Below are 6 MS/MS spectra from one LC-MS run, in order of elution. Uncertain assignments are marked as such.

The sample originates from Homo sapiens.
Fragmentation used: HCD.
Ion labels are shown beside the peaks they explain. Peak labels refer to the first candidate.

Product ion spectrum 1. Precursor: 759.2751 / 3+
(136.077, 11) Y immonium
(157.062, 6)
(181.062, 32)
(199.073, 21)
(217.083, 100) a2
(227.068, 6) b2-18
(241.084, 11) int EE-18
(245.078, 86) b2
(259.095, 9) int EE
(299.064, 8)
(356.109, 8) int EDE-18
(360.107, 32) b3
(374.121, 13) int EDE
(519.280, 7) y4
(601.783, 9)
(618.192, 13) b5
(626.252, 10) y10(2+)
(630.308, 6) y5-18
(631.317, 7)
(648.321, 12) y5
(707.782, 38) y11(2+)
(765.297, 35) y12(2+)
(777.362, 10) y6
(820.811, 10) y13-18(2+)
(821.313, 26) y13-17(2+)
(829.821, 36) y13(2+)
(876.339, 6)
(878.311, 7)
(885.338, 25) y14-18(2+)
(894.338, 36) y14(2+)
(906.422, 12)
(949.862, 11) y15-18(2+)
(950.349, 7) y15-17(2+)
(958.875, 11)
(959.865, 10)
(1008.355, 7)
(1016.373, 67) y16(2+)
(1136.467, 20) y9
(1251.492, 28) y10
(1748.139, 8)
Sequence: DEDEEEDYDDDEEEDKEK (0.99)
PTMs: none | Elemental formula: C89H126N20O50 | Stretches of unproven order: D1-E2, D10-E12, D15-K18

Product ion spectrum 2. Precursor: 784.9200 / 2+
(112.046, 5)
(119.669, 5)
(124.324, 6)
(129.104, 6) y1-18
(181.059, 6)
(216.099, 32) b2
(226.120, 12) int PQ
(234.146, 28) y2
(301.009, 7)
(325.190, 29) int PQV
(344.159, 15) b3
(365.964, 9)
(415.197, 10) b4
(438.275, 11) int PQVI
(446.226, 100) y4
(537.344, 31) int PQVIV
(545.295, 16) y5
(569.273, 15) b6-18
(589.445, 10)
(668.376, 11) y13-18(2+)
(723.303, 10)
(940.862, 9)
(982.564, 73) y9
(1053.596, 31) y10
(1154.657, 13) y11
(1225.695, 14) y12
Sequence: SQQATAPQVIVPDSK (0.99)
PTMs: none | Elemental formula: C67H113N19O24 | Stretches of unproven order: S1-Q2, P7-I10, P12-D13, S14-K15

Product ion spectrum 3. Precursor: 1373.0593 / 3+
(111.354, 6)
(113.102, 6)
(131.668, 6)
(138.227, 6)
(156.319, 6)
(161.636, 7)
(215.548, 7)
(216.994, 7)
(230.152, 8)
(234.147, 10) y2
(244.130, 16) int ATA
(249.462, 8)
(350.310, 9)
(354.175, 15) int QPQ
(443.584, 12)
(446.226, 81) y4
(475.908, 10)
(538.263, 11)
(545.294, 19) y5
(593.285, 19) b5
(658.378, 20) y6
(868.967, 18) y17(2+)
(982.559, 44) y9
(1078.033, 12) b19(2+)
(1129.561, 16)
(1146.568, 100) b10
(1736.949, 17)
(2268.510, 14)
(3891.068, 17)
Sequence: HQQAQPQQTVPQQAQTQQVLIPASQQATAPQVIVPDSK (0.60)

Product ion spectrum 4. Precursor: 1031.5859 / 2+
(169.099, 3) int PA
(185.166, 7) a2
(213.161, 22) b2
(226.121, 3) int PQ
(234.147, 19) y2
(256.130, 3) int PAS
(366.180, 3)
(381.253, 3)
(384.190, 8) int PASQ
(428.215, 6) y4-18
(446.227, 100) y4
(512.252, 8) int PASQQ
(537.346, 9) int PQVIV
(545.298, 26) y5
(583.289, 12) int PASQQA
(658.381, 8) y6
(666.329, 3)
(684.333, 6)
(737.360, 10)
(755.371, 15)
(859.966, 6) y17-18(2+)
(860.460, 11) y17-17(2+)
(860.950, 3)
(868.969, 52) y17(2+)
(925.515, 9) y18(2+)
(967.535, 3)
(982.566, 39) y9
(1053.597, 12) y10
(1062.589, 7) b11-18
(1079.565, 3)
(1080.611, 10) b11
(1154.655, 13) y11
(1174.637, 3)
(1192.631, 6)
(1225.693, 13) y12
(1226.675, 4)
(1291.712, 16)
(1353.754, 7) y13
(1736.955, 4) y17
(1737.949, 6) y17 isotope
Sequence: VLIPASQQATAPQVIVPDSK (0.99)
PTMs: none | Elemental formula: C92H156N24O29 | Stretches of unproven order: V1-L2, P4-Q7, P12-V14, P17-D18, S19-K20

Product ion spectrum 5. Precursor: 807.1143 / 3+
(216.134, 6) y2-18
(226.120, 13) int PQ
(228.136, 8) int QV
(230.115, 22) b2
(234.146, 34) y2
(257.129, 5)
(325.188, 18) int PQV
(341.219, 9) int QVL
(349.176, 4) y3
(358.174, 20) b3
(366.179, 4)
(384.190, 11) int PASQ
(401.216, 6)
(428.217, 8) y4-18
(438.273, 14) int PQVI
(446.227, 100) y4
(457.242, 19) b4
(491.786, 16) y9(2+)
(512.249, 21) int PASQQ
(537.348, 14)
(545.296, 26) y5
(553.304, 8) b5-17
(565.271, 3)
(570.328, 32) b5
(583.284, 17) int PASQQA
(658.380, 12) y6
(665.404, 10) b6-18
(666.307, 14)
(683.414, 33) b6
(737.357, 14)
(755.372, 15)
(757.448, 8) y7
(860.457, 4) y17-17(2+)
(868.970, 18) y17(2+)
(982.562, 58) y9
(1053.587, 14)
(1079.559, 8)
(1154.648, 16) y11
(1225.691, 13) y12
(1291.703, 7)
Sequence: TQQVLIPASQQATAPQVIVPDSK (0.99)
PTMs: none | Elemental formula: C106H179N29O35 | Stretches of unproven order: T1-Q2, P7-Q11, T13-A14, P15-Q16, S22-K23

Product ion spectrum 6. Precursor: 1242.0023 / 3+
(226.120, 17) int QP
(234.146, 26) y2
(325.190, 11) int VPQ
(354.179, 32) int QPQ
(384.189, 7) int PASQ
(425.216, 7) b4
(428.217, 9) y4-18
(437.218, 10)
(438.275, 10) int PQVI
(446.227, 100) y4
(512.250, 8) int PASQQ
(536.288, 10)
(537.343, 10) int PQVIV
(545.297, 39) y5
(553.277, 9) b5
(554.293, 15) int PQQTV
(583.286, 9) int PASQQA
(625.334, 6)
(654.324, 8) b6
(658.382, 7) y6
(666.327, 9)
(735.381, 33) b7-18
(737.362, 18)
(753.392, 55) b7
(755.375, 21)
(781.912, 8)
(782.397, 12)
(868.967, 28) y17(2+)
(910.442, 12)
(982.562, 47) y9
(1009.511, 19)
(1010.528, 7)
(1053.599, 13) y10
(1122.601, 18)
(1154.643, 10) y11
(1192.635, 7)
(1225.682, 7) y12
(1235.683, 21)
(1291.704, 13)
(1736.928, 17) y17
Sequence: AQPQQTVPQQAQTQQVLIPASQQATAPQVIVPDSK (0.90)
PTMs: none | Elemental formula: C161H267N47O54 | Stretches of unproven order: A1-Q4, P8-I18, P19-Q23, P27-V29, P32-D33, S34-K35